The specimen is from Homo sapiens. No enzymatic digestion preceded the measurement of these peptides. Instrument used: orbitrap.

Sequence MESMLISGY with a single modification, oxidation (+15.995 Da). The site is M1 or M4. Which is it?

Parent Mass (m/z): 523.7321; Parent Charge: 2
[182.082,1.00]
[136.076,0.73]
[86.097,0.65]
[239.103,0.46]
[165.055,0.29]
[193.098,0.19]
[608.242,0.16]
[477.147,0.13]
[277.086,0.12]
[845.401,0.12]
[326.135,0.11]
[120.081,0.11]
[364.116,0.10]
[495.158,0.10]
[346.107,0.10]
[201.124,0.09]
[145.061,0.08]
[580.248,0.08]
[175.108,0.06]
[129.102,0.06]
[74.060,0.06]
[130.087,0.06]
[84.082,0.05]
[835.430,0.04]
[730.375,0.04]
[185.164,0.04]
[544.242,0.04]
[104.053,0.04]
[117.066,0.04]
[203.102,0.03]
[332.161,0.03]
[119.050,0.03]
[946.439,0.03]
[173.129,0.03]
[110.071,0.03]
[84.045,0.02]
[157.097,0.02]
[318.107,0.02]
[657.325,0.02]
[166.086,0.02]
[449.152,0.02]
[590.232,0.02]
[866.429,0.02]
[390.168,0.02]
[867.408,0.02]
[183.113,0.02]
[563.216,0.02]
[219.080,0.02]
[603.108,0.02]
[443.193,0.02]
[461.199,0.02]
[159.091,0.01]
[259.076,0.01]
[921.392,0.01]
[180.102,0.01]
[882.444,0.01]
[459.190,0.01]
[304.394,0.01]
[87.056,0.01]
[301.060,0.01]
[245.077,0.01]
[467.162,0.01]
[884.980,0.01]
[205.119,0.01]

What is seen for b2 at 277.086 and b3 at 364.116 fits M1 and does not fit M4. M[+15.9949]ESMLISGY, modified at M1.

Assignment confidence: confident
Peaks accounted for: 182.08 y1 +Y; 239.10 y2 +G; 326.14 y3 +S; 277.09 b2 +M[+15.9949]E; 364.12 b3 +S; 495.16 b4 +M; 608.24 b5 +L; 259.08 b2-H2O; 346.11 b3-H2O; 477.15 b4-H2O; 544.24 b5-CH4SO; 590.23 b5-H2O; 657.33 b6-CH4SO; 467.16 a4; 580.25 a5; 117.07 int SG-CO; 145.06 int SG; 173.13 int IS-CO; 183.11 int IS-H2O; 201.12 int IS; 219.08 int SM; 332.16 int SML; 84.05 Imm-E-H2O; 86.10 Imm-L/I; 104.05 Imm-M; 136.08 Imm-Y